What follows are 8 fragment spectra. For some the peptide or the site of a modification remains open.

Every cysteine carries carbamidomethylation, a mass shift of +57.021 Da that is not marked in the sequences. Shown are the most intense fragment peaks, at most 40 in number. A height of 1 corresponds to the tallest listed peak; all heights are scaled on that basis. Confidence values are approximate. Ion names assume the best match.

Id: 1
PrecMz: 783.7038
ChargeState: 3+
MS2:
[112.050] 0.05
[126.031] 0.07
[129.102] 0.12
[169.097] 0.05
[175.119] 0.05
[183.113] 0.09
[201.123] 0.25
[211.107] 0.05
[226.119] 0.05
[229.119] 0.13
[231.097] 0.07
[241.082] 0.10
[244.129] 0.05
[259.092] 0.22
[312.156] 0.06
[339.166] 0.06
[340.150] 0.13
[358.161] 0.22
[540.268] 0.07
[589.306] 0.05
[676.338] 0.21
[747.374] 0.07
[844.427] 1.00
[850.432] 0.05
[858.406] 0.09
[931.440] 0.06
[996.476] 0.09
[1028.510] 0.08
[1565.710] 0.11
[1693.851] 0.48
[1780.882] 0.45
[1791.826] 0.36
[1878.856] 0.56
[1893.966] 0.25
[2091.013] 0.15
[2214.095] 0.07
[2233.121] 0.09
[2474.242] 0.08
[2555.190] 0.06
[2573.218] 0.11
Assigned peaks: PA internal = 169.097; y1 = 175.119; LS-H2O internal = 183.113; LS internal = 201.123; EV-H2O internal = 211.107; EV internal = 229.119; a2 = 231.097; b2-H2O = 241.082; b2 = 259.092; b3-H2O = 340.150; b3 = 358.161; b5-H2O = 540.268; y5 = 589.306; y6 = 676.338; y7 = 747.374; y8 = 844.427; y18²⁺ = 996.476; y10 = 1028.510; y16-H3PO4 = 1693.851; y17-H3PO4 = 1780.882; y16 = 1791.826; y17 = 1878.856; y18-H3PO4 = 1893.966; y19 = 2091.013
Top candidate: EEVLSPLKEES(+79.97)PSPASTANQR
Posterior probability: 90%

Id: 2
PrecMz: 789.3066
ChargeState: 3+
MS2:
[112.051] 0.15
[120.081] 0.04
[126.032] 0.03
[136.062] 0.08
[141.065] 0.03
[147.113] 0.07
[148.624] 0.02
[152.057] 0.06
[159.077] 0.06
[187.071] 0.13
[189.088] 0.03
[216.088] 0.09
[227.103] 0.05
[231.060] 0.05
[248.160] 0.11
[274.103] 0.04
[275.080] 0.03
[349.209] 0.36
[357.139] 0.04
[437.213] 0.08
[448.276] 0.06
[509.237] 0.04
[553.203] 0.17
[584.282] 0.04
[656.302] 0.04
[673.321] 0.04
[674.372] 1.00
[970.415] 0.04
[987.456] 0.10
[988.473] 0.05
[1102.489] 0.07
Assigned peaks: imm(F) = 120.081; y1 = 147.113; a2 = 159.077; b2 = 187.071; ST internal = 189.088; EP internal = 227.103; DD internal = 231.060; y2 = 248.160; b3 = 274.103; y3 = 349.209; b4-H2O = 357.139; y4 = 448.276; y6 = 674.372; y8 = 970.415; y9-H3PO4 = 987.456; y10-H3PO4 = 1102.489
Top candidate: GESTGLEFDDDDDS(+79.97)EPEVTTK
Posterior probability: 98%

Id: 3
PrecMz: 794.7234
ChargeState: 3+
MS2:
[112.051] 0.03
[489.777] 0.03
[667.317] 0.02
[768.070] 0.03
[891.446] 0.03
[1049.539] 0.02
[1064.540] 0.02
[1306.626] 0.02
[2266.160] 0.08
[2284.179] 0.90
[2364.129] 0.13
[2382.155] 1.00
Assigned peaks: b9-H3PO4²⁺ = 489.777; b11²⁺ = 667.317; b16-H3PO4²⁺ = 891.446; y9 = 1049.539; y19-H3PO4²⁺ = 1064.540; y11 = 1306.626; p = 2382.155
Top candidate: RPPSTTRIS(+79.97)QEGNLFDINTR
Posterior probability: 25%
Close rivals: RPPS(+79.97)TTRISQEGNLFDINTR, 20%; RPPSTT(+79.97)RISQEGNLFDINTR, 10%; RPPST(+79.97)TRISQEGNLFDINTR, 10%; something else, 35%

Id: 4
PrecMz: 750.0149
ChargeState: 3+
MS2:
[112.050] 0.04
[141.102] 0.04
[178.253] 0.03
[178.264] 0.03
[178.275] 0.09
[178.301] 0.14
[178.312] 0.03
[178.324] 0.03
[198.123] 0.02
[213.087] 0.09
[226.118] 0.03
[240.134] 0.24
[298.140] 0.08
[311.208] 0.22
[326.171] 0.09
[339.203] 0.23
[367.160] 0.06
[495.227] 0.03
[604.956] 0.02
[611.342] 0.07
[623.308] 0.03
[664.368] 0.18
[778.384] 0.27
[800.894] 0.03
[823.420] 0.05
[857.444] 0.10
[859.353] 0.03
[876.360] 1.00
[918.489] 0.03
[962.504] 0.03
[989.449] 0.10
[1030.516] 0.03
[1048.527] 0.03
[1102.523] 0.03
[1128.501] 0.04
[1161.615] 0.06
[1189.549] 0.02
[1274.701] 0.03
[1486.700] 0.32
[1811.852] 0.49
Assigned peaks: PD internal = 213.087; b3-H3PO4 = 240.134; PAE internal = 298.140; PDI internal = 326.171; b4-H3PO4 = 339.203; y9²⁺ = 495.227; PAESLL internal = 611.342; b7-H3PO4 = 664.368; y8-H3PO4 = 778.384; y17-H3PO4²⁺ = 857.444; y8 = 876.360; y9 = 989.449; b11-H3PO4 = 1048.527; y10 = 1102.523; b11-H2O = 1128.501; b12-H3PO4 = 1161.615; y11 = 1189.549; b13-H3PO4 = 1274.701; y14 = 1486.700; y17 = 1811.852
Top candidate: LGS(+79.97)VPDIPAESLLPSSGHS(+79.97)PK
Posterior probability: 80%
Close rivals: LGS(+79.97)VPDIPAESLLPSS(+79.97)GHSPK, 5%; something else, 15%

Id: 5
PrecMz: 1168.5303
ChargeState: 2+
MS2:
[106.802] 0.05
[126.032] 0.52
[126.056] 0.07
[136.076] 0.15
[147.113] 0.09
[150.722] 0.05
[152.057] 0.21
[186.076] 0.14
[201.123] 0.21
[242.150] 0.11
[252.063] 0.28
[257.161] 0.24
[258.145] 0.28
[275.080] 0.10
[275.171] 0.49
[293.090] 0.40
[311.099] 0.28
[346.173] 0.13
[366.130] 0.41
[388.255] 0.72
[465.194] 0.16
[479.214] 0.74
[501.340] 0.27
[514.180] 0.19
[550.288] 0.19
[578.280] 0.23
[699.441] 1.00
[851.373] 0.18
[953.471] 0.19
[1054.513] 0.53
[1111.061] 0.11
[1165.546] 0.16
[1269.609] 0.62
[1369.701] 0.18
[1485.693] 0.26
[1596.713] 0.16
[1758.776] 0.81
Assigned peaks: imm(Y) = 136.076; y1 = 147.113; b2 = 201.123; IQ internal = 242.150; y2-H2O = 257.161; y2-NH3 = 258.145; y2 = 275.171; b3-H2O = 346.173; SYD internal = 366.130; y3 = 388.255; b4 = 479.214; y4 = 501.340; a5 = 550.288; b5 = 578.280; y6 = 699.441; b8 = 851.373; y8 = 953.471; y9 = 1054.513; y10-NH3 = 1165.546; y11 = 1269.609; y13 = 1485.693; y14-H2O = 1596.713; y16 = 1758.776
Top candidate: LSYDVGSESESQTSS(+79.97)PTLIQK
Posterior probability: 90%
Close rivals: LSYDVGSESESQTS(+79.97)SPTLIQK, 5%

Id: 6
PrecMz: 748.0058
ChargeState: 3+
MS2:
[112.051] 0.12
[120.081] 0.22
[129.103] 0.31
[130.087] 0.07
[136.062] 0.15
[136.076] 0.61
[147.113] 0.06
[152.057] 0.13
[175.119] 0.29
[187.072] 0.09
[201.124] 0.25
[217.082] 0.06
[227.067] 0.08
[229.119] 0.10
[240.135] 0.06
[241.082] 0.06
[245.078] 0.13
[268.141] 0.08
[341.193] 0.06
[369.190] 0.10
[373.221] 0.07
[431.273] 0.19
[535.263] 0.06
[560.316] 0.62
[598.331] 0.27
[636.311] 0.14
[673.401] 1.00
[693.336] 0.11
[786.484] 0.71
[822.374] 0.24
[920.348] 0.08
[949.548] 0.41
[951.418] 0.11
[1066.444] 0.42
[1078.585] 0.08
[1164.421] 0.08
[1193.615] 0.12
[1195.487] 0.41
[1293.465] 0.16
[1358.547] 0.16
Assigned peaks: imm(Y) = 136.076; y1 = 175.119; GE internal = 187.072; ED-CO internal = 217.082; ED-H2O internal = 227.067; ED internal = 245.078; b2 = 268.141; a3 = 341.193; b3 = 369.190; y3 = 431.273; b5-H3PO4 = 535.263; y4 = 560.316; b6-H3PO4 = 636.311; y5 = 673.401; b7-H3PO4 = 693.336; y6 = 786.484; b8-H3PO4 = 822.374; b8 = 920.348; y7 = 949.548; b9-H3PO4 = 951.418; b10-H3PO4 = 1066.444; y8 = 1078.585; b10 = 1164.421; y9 = 1193.615; b11-H3PO4 = 1195.487; b11 = 1293.465; b12-H3PO4 = 1358.547
Top candidate: (-17.03)-QRTPS(+79.97)TGEEDEYLIEQKR
Posterior probability: 80%
Close rivals: (-17.03)-QRTPST(+79.97)GEEDEYLIEQKR, 15%; (-17.03)-QRT(+79.97)PSTGEEDEYLIEQKR, 5%

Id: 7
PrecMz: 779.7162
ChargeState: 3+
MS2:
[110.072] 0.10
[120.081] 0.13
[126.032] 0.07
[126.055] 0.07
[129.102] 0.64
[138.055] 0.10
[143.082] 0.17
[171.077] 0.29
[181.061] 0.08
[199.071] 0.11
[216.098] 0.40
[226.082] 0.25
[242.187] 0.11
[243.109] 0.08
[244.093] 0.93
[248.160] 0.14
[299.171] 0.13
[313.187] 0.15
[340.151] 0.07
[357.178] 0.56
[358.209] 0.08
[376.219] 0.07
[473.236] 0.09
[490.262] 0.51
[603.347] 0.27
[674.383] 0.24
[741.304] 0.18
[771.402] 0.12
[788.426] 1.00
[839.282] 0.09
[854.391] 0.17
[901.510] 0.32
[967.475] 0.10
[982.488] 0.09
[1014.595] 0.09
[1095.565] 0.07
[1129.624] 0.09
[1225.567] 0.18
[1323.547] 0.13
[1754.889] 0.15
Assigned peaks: y1-H2O = 129.102; a2 = 216.098; b2-H2O = 226.082; IK internal = 242.187; NQ internal = 243.109; b2 = 244.093; y2 = 248.160; INA internal = 299.171; b3-NH3 = 340.151; b3 = 357.178; y3-H2O = 358.209; y3 = 376.219; y4-NH3 = 473.236; y4 = 490.262; y5 = 603.347; y6 = 674.383; y7-NH3 = 771.402; y7 = 788.426; y8 = 901.510; y9 = 1014.595; y10 = 1129.624; b11-H3PO4 = 1225.567; b11 = 1323.547; y16-H3PO4 = 1754.889
Top candidate: NEIKPS(+79.97)KSDEDLINAINQTK
Posterior probability: 50%
Close rivals: NEIKPSKS(+79.97)DEDLINAINQTK, 45%

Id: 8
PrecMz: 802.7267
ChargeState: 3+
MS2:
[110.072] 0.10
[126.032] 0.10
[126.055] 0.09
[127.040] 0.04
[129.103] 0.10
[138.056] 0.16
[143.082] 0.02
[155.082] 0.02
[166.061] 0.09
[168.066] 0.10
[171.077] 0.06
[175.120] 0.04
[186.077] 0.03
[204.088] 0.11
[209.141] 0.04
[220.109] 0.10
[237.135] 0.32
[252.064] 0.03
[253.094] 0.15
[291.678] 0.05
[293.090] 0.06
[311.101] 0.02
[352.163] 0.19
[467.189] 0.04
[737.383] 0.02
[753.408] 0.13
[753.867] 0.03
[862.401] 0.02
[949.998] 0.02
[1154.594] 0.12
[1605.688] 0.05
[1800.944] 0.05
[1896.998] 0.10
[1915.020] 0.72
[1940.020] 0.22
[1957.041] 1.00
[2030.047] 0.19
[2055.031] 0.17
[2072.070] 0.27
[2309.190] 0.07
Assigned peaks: imm(H) = 110.072; GP internal = 155.082; y1 = 175.120; a2 = 209.141; b2 = 237.135; HD internal = 253.094; y5²⁺ = 291.678; b3 = 352.163; y19-H3PO4 = 1957.041; y19 = 2055.031; y20-H3PO4 = 2072.070
Top candidate: VHDPTTTSRPVSGPPQS(+79.97)PPRGR
Posterior probability: 35%
Close rivals: VHDPTTTSRPVS(+79.97)GPPQSPPRGR, 5%; VHDPTTTS(+79.97)RPVSGPPQSPPRGR, 5%; something else, 55%

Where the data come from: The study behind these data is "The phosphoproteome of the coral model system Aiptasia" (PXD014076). Source organism: Exaiptasia diaphana. The proteins had been digested by trypsin. The software merged each recognised isotope cluster into one peak at charge 1.